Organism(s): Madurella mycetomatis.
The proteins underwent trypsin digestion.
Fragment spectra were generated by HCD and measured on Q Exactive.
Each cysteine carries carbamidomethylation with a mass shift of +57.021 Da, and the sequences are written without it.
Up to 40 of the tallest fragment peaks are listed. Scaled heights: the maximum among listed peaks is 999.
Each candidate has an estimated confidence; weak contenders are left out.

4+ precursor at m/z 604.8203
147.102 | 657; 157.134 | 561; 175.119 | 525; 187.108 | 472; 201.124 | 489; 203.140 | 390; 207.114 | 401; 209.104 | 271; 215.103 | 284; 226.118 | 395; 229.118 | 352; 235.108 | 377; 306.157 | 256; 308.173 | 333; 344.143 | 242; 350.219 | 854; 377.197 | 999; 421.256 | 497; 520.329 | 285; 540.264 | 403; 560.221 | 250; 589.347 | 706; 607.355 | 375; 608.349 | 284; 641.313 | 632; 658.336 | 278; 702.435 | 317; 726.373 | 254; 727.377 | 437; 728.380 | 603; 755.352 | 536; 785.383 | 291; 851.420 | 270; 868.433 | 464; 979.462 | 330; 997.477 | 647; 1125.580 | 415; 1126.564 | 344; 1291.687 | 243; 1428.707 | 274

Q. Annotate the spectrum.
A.
y3 377.20
b3 350.22
b6-H2O 589.35
y8 997.48
y5 641.31
y6 755.35
y1 175.12
b4 421.26
internal SL 201.12
internal VS 187.11
y7 868.43
y9 1125.58
y4 540.26
internal YA-CO 207.11
internal YA 235.11
b6 607.36
internal LD 229.12
internal VHA 308.17
y8-H2O 979.46
b7-H2O 702.44
b5 520.33
internal HA 209.10
y2 306.16
b12 1291.69
internal LDD 344.14

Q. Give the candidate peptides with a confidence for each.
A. IVHAVSLLDDLDKELNTYAMR - secure

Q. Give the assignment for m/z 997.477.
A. The peak at m/z 997.477 is assigned to y8, which represents the last 8 residues (ELNTYAMR), charge 1+.

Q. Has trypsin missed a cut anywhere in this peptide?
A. 1 left uncut: after K13.